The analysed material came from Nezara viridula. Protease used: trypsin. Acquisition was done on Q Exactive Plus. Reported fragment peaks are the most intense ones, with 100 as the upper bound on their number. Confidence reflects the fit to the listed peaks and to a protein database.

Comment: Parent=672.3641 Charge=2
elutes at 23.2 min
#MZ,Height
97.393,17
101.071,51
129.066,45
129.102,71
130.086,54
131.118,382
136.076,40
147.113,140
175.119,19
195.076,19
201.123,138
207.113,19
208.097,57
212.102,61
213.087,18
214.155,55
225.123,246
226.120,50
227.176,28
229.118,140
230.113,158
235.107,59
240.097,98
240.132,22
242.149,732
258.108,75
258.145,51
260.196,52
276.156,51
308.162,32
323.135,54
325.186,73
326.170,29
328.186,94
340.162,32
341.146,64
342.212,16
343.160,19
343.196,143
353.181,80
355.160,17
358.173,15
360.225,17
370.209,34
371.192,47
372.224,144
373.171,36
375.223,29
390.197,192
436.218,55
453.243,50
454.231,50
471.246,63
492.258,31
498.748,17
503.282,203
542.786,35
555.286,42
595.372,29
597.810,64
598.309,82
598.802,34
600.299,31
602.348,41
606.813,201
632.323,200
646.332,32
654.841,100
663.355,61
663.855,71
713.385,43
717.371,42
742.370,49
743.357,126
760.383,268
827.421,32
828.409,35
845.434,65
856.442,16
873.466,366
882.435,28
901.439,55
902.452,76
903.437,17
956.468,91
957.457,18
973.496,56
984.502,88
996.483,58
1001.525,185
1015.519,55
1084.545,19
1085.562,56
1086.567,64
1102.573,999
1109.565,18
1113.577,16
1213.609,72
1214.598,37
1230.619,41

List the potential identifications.
IQTQLQELNEK (99%)

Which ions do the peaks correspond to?
Imm-Q	101.071
y(1)-H2O	129.102
y(1)-NH3	130.086
y(1)	147.113
internal-QT-H2O	212.102
a(2)	214.155
b(2)-NH3	225.123
internal-QT	230.113
internal-QE-H2O	240.097
b(2)	242.149
internal-QE	258.108
y(2)-H2O	258.145
y(2)	276.156
b(3)-H2O	325.186
b(3)-NH3	326.170
internal-QTQ-H2O	340.162
b(3)	343.196
internal-LQE-H2O	353.181
internal-QTQ	358.173
internal-QLQ	370.209
internal-LQE	371.192
y(3)-NH3	373.171
y(3)	390.197
b(4)-H2O	453.243
b(4)-NH3	454.231
y(8)-H2O^2	492.258
y(4)	503.282
y(9)-H2O^2	542.786
y(10)-H2O^2	606.813
y(5)	632.323
p-H2O^2	663.355
p-H2O^2 13C	663.855
y(6)-H2O	742.370
y(6)-NH3	743.357
y(6)	760.383
y(7)-NH3	856.442
y(7)	873.466
y(8)-NH3	984.502
y(8)	1001.525
y(9)	1102.573
y(10)-NH3	1213.609
y(10)	1230.619

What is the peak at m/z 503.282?
The ion y(4) gives the peak at m/z 503.282; it corresponds to the last 4 residues (LNEK), charge 1+.

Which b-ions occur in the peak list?
b2 and b3.

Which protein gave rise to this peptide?
Spectrin alpha chain (NEZAVI_LOCUS11186, A0A9P0HHY6), residues 1151 to 1161.